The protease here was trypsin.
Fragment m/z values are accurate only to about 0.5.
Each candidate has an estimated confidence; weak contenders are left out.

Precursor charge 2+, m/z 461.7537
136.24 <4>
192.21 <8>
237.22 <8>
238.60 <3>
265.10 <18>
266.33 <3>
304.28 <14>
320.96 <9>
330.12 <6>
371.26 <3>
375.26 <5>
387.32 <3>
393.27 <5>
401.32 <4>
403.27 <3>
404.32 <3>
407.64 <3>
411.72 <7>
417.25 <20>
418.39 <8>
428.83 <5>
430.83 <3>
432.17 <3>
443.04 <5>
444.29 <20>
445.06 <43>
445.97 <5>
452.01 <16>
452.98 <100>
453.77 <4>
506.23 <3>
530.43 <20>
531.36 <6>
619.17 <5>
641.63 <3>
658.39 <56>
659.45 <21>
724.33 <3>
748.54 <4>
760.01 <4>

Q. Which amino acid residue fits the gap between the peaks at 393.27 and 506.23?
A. Subtraction gives 112.96, which matches the residue mass of leucine or isoleucine (L/I) (113.08).

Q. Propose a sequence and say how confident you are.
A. ASFSILER
Reliability: strong

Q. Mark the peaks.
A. {"y2": 304.28, "y3": 417.25, "y4": 530.43, "b4": 393.27, "b5": 506.23, "b7": 748.54, "b4-H2O": 375.26, "precursor-H2O++": 452.98, "y3 isotope": 418.39, "y4 isotope": 531.36}

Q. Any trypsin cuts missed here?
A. Missed sites: 0.